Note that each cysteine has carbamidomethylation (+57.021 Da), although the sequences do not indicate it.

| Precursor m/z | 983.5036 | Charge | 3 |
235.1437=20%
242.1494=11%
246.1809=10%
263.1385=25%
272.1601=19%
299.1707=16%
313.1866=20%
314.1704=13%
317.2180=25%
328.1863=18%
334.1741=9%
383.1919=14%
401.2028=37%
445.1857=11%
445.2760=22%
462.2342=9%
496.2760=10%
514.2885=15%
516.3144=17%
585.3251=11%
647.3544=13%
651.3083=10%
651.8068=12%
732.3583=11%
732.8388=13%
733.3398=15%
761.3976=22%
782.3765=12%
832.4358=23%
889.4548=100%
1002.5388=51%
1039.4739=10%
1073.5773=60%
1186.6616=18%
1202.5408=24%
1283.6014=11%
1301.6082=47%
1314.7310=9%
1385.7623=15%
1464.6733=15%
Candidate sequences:
* SLAEIAM(+15.99)SYGYVYVAQIALGANMAQAVK - 0.99
PTMs: oxidation on M7; Formula: C132H210N32O40S2; Calculated mass: 2947.4824 Da; Error: +2.2 ppm; Backbone bonds with an ion: 22 of 27; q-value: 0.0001; Protein: Pyruvate:ferredoxin oxidoreductase (nifJ, C7GD83); Species: Roseburia intestinalis
Peak labels: y9 at 889.4548, y11 at 1073.5773, y10 at 1002.5388, b12 at 1301.6082, b4 at 401.2028, int. YV at 263.1385, y3 at 317.2180, b11 at 1202.5408, y8 at 832.4358, y4 at 445.2760, y7 at 761.3976, int. AQI at 313.1866, int. YV-CO at 235.1437, b3 at 272.1601, y12 at 1186.6616, y5 at 516.3144, int. VAQ at 299.1707, b5 at 514.2885, b13 at 1464.6733, y14 at 1385.7623, b4-H2O at 383.1919, y6 at 647.3544, int. LAE at 314.1704, b7 at 732.3583, b12-H2O at 1283.6014, int. NMAQ at 445.1857, b6 at 585.3251, int. QI at 242.1494, b5-H2O at 496.2760, b10 at 1039.4739, y2 at 246.1809, int. YVA at 334.1741, int. YVAQ at 462.2342, y13 at 1314.7310

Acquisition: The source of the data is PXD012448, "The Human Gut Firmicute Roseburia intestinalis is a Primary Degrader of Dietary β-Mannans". The sample material stems from Roseburia intestinalis L1-82. Recorded for this sample: strain: L1-82; genome: PRJNA30005; medium: YCFA with 0.5% glucose; time: mid-exponential phase. Proteins were cut into peptides with trypsin. Instrument and fragmentation method: Q Exactive, HCD.